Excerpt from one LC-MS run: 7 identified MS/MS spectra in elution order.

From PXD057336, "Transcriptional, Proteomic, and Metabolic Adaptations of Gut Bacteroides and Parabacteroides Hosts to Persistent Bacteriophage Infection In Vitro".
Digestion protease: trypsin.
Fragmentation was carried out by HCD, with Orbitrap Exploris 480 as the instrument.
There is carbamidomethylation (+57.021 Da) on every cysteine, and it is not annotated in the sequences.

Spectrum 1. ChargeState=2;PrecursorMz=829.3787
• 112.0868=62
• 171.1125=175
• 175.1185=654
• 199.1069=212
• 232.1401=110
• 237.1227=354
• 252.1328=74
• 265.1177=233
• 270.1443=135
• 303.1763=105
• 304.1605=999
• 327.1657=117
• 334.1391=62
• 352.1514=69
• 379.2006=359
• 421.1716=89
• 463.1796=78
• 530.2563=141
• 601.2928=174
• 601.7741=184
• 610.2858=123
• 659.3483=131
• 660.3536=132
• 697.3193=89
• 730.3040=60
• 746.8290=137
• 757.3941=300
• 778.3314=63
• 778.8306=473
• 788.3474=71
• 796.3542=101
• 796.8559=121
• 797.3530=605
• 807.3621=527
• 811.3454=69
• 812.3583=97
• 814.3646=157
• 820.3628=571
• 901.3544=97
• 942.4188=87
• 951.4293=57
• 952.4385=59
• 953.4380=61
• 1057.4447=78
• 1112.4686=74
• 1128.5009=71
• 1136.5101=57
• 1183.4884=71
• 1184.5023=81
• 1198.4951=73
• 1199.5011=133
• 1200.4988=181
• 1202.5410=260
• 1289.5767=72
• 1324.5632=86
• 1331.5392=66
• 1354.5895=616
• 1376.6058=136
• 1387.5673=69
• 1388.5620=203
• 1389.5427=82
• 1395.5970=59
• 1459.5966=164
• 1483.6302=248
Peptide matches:
- TYSSPYSDRAPEER [confident]
Theoretical neutral mass: 1656.7380 Da
What each peak is: y2 at 304.1605, y1 at 175.1185, b12 at 1354.5895, precursor-H2O++ at 820.3628, a2 at 237.1227, y6 at 757.3941, y10-NH3 at 1202.5410, b13 at 1483.6302, b2 at 265.1177, y10-NH3++ at 601.7741, y5 at 601.2928, y4 at 530.2563, y12-NH3 at 1376.6058, y10++ at 610.2858, b8 at 901.3544, y12++ at 697.3193, b4-H2O at 421.1716, y8-NH3 at 942.4188, internal PYSD at 463.1796, y11-NH3 at 1289.5767, b10 at 1128.5009, b3 at 352.1514, R-NH3 immonium at 112.0868, b3-H2O at 334.1391
Probable second peptide in the scan: TPAGM(+15.99)SCGSMGPTTAGR [z=2] - b2 at 199.1069, y2 at 232.1401, b3 at 270.1443, y3 at 303.1763, b4 at 327.1657, y7 at 659.3483

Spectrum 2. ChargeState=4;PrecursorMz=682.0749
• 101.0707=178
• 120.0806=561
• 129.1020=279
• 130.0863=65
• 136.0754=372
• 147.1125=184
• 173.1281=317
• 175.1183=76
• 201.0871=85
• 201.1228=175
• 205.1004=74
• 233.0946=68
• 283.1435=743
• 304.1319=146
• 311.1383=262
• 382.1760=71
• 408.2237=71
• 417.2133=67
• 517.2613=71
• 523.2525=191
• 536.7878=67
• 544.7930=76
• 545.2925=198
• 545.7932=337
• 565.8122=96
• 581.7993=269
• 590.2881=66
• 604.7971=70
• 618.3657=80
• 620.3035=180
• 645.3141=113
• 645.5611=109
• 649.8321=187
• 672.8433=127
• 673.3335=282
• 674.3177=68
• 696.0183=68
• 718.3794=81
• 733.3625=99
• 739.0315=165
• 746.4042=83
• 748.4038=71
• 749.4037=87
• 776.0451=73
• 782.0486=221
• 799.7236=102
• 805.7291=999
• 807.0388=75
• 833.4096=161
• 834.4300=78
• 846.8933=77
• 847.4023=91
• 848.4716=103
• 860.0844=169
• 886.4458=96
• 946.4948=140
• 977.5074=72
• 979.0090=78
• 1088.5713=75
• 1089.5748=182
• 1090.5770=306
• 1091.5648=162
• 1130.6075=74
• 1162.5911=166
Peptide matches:
- FYAEEEGKPRGLAEDATDEEKAAAK [probable]
Theoretical neutral mass: 2724.2879 Da
What each peak is: y23+++ at 805.7291, a2 at 283.1435, F immonium at 120.0806, Y immonium at 136.0754, y1-H2O at 129.1020, b2 at 311.1383, y22+++ at 782.0486, y1 at 147.1125, y2-NH3 at 201.1228, y24+++ at 860.0844, y21+++ at 739.0315, y24++++ at 645.3141, y24++++ isotope at 645.5611, y17++ at 886.4458, b15++ isotope at 847.4023, internal AE at 201.0871, y7 at 746.4042, y19++ at 979.0090, b15++ at 846.8933, y10++ at 517.2613, b3 at 382.1760, y20+++ at 696.0183, y1-NH3 at 130.0863
Probable second peptide in the scan: TMALLDKANTER [z=2] - y1 at 175.1183, b2 at 233.0946, b3 at 304.1319, b4 at 417.2133, y5 at 590.2881, y6 at 718.3794, y7 at 833.4096, y8 at 946.4948

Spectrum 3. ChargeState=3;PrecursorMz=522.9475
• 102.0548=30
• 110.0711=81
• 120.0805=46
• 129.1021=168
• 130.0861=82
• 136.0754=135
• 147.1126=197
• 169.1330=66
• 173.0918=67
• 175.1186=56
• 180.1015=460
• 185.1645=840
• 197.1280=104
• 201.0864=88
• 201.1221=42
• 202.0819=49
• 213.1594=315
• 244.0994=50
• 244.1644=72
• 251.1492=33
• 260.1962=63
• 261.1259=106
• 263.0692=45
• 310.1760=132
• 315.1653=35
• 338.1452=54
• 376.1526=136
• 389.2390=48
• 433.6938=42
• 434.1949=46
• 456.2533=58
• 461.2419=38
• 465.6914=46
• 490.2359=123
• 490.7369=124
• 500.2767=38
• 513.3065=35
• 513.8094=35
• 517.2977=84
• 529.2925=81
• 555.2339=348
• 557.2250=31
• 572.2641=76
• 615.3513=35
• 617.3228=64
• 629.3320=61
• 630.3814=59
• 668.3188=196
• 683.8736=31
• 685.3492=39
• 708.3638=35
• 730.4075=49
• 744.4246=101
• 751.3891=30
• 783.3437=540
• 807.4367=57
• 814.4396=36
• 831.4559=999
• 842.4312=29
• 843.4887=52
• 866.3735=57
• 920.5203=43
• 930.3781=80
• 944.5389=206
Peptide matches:
- AEHLVLPRPEDYK [probable]
Theoretical neutral mass: 1565.8202 Da
What each peak is: y1 at 147.1126, y1-H2O at 129.1021, Y immonium at 136.0754, y2 at 310.1760, b2 at 201.0864, y1-NH3 at 130.0861, H immonium at 110.0711, a2 at 173.0918, b11++ at 629.3320, y11+++ at 456.2533, b3 at 338.1452, y10++ at 615.3513, y11++ at 683.8736, E immonium at 102.0548
Probable second peptide in the scan: VLSNIQEIK [z=2] - b2 at 213.1594, y2 at 260.1962, y3 at 389.2390, y4 at 517.2977, y5 at 630.3814, y6 at 744.4246, y7 at 831.4559, y8 at 944.5389

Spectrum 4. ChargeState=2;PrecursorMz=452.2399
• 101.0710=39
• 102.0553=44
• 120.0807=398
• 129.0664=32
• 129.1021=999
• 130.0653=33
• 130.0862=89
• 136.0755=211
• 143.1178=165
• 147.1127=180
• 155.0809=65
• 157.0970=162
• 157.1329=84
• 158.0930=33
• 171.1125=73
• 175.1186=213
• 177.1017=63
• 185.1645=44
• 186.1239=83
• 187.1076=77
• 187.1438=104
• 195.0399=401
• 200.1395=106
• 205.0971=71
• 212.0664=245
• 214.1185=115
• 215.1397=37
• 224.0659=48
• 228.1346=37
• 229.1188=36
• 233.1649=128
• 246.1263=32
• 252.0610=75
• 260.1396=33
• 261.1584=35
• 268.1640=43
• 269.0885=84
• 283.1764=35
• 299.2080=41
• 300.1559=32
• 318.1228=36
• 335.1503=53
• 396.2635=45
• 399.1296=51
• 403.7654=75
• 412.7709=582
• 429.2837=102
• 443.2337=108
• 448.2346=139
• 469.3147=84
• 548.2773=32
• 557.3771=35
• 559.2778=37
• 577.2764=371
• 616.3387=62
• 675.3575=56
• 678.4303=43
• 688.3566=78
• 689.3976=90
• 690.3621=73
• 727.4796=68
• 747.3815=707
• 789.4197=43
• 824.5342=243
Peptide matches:
- GVGLEICR [probable]
Theoretical neutral mass: 902.4644 Da
What each peak is: a2 at 129.1021, y6 at 747.3815, y4 at 577.2764, y1 at 175.1186, b2 at 157.0970, y3 at 448.2346, b3 at 214.1185, precursor-H2O++ at 443.2337, a3 at 186.1239, y5 at 690.3621, y2 at 335.1503, E immonium at 102.0553, y2-NH3 at 318.1228, y1-NH3 at 158.0930, internal GLE at 300.1559

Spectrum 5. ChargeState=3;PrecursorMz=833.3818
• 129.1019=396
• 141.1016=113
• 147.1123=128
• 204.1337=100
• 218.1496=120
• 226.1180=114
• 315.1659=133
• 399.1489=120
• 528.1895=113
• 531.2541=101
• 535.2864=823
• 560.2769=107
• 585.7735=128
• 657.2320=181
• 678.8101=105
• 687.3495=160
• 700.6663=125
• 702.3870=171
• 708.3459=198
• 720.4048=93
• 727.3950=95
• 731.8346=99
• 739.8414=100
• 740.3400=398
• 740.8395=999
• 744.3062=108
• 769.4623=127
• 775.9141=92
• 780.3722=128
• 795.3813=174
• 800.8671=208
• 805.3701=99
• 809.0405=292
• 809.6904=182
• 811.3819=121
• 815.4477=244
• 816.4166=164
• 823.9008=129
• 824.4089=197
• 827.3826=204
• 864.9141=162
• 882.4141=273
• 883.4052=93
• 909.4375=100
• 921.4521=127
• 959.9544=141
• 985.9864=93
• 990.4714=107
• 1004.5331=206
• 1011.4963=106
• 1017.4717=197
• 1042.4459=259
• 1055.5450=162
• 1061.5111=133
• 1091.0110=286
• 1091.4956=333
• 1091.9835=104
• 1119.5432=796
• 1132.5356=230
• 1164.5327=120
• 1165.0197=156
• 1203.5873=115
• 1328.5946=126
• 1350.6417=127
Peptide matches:
- (-17.03)-QATDEEIKLMADKCSSGGSTTTGK [confident]
Theoretical neutral mass: 2497.1312 Da
What each peak is: y1-H2O at 129.1019, y10 at 882.4141, y11 at 1042.4459, y16++ at 800.8671, precursor-H2O+++ at 827.3826, y8 at 708.3459, b6 at 657.2320, y9 at 795.3813, y17++ at 864.9141, internal ADK at 315.1659, y1 at 147.1123, y12++ at 585.7735, y18++ at 921.4521, b12 at 1328.5946, b4 at 399.1489, b5 at 528.1895, b9 at 1011.4963, y14++ at 678.8101, y2 at 204.1337, y19++ at 985.9864

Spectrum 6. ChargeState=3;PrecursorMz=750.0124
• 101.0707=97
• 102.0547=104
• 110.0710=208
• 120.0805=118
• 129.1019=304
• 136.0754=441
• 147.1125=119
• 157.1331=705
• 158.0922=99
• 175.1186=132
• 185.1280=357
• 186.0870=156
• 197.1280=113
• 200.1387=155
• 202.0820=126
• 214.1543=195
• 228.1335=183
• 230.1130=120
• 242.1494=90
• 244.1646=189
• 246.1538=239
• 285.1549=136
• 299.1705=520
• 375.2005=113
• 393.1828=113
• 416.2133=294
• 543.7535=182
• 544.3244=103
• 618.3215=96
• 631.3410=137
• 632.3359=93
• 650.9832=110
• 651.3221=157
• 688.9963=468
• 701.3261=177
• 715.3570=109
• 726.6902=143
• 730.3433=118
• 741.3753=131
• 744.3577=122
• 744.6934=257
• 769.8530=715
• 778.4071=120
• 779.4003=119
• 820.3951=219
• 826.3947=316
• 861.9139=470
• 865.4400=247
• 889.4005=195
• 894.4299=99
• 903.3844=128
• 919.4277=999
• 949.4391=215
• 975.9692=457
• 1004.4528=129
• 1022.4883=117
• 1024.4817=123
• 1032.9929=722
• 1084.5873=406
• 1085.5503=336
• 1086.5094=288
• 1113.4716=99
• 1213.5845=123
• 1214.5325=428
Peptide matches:
- QLTQYDGDIEGYSFSPDGKK [probable]
Theoretical neutral mass: 2247.0332 Da
What each peak is: Y immonium at 136.0754, y1-H2O at 129.1019, y8 at 865.4400, y16++ at 889.4005, a2 at 214.1543, y6 at 631.3410, b8-H2O at 903.3844, y7 at 778.4071, y1 at 147.1125, F immonium at 120.0805, E immonium at 102.0547, a1 at 101.0707, b2 at 242.1494
Probable second peptide in the scan: ALNLDAIHDTVHEMAKDEAR [z=3] - y1 at 175.1186, b2 at 185.1280, y2 at 246.1538, b3 at 299.1705, y3 at 375.2005, y5 at 618.3215, y7 at 820.3951, y8 at 949.4391

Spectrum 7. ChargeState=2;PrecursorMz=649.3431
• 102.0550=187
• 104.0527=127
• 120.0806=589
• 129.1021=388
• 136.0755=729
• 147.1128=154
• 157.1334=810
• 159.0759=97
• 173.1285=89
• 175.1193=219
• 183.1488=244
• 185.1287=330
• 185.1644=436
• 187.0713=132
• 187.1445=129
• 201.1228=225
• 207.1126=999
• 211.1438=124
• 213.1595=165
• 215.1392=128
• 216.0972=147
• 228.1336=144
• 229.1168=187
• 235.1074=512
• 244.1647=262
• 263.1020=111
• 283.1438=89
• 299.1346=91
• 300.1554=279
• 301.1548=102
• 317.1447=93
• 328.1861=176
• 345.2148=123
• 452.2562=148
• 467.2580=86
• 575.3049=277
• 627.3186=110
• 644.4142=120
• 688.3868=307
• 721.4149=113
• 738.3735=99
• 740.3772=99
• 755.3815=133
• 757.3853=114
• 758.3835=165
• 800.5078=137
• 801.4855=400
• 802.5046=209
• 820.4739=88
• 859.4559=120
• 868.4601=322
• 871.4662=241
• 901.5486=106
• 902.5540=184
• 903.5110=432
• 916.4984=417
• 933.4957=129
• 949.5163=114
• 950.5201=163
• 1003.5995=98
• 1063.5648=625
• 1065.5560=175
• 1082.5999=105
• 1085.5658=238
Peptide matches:
- AYFDLLTETPK [probable]
Theoretical neutral mass: 1296.6602 Da
What each peak is: a2 at 207.1126, Y immonium at 136.0755, y9 at 1063.5648, F immonium at 120.0806, b2 at 235.1074, y8 at 916.4984, y1-H2O at 129.1021, y6 at 688.3868, y5 at 575.3049, y2 at 244.1647, E immonium at 102.0550, y3-NH3 at 328.1861, y1 at 147.1128, y3 at 345.2148